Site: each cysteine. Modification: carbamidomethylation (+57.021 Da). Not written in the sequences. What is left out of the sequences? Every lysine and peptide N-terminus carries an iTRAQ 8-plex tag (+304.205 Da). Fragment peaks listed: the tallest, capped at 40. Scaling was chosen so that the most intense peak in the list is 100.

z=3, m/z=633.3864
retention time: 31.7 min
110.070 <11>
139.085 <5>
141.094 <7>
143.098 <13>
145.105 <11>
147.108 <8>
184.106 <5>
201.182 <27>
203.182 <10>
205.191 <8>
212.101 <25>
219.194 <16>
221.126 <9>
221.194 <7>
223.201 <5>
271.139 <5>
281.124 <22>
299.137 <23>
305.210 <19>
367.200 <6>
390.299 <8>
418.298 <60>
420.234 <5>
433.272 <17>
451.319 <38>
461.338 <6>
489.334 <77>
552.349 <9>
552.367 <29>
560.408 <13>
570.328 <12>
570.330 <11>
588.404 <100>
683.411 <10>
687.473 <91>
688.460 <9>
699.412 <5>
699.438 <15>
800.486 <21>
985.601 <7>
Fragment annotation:
y(1)	451.32
y(2)	552.37
y(3)	699.44
y(4)	800.49
b(1)	418.30
b(2)	489.33
b(3)	588.40
b(4)	687.47
b(7)	985.60
a(1)	390.30
a(2)	461.34
a(3)	560.41
internal-PN	212.10
internal-PNS-H2O	281.12
internal-PNS	299.14
Proposed sequence: IAVVPNSLTFTK
Chance of being right: 99%
Elemental formula: C74[13C]14H148N20[15N]2O23
Share of listed intensity explained: 68%
Backbone bonds with an ion: 9 of 11
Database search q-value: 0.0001
Protein match: Subtilisin-like protease (Ahy_B04g073487, A0A444ZQI7)
Protein's organism: Arachis hypogaea
Neutral mass: 1897.137 Da
Order not shown by the fragments: P5-S7

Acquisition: The sample analysed here came from Arachis hypogaea. Conditions of this sample: run type: fraction series; material: shell; extract: high-pH reversed-phase peptide fraction; itraq channels: mixed treatment conditions. Cleavage enzyme: trypsin. Measured on TripleTOF 5600.